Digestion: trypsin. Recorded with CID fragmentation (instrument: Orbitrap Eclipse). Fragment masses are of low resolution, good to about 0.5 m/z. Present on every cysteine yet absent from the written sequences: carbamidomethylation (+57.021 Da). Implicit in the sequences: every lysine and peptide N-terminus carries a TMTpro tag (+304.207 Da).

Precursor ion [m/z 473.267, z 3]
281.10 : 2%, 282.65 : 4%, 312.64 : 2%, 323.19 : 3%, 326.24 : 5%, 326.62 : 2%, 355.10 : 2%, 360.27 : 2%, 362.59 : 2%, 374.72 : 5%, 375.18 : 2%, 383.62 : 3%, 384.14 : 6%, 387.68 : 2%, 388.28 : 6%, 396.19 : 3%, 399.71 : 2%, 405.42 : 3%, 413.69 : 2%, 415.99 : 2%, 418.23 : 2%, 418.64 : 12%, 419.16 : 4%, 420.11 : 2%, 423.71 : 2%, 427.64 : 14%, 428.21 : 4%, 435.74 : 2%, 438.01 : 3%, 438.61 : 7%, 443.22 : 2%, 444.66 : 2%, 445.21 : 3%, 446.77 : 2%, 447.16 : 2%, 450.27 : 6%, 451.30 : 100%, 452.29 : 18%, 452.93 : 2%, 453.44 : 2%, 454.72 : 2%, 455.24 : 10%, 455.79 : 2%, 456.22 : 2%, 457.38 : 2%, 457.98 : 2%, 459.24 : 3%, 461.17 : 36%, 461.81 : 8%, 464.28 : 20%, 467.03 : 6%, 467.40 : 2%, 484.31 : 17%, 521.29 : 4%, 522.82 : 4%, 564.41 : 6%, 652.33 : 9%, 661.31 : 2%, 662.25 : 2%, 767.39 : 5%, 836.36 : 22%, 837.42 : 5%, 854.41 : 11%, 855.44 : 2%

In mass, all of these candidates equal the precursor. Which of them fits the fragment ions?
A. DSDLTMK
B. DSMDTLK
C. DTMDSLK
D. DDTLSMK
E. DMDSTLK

Select C (DTMDSLK). Compare the matched b and y ions: 4 for A, 6 for B, 10 for C, 3 for D and 5 for E.

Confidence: firm
Assignments: 451.30 (y1), 564.41 (y2), 521.29 (b2), 652.33 (b3), 767.39 (b4), 854.41 (b5), 427.64 (b5^2+), 484.31 (b6^2+), 836.36 (b5-H2O), 418.64 (b5-H2O^2+), 452.29 (y1 M+1), 837.42 (b5-H2O M+1), 855.44 (b5 M+1)